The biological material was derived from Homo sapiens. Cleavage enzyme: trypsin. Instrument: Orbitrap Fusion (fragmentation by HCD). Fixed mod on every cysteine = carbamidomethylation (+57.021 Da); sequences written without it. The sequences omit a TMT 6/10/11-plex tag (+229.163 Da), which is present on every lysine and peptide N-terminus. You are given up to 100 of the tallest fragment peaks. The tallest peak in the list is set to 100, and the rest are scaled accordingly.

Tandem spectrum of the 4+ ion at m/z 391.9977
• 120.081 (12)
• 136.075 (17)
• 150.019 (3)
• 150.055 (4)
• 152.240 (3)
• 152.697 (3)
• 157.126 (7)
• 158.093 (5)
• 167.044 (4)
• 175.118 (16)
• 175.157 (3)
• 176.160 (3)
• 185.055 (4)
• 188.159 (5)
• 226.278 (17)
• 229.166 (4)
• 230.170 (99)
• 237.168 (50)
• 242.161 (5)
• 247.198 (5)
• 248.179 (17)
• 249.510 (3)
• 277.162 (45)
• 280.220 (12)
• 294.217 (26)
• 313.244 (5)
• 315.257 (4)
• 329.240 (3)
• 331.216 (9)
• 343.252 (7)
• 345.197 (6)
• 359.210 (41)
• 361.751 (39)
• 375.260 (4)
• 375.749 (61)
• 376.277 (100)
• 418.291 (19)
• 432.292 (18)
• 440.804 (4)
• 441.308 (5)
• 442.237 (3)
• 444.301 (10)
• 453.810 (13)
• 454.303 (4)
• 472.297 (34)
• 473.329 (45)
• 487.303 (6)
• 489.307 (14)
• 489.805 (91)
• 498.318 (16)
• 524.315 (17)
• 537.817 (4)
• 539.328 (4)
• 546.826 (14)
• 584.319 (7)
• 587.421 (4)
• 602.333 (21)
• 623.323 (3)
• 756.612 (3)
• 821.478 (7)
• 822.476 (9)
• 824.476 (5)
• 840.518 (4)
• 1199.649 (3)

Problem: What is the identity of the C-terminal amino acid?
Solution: Lysine [K].

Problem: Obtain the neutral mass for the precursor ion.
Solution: 1563.962 Da, calculated as (m/z − 1.00728) × 4.

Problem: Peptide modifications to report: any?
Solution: No, none.

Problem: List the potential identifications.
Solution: KYIDNPK
Reliability: confident, 99%

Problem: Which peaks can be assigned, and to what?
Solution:
376.277	y1
473.329	y2
237.168	y2 2+
294.217	b1 2+
375.749	b2 2+
432.292	b3 2+
489.805	b4 2+
546.826	b5 2+
537.817	b5-H2O 2+
136.075	immonium Y
230.170	intact tag

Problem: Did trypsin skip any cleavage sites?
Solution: 1, C-terminal to K1.

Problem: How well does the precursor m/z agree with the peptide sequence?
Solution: The mass error is +1.5 ppm, as the calculated m/z is 391.9971.

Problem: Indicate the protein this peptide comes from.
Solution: ATP-dependent RNA helicase DDX1 (DDX1, Q92499), residues 311 to 317.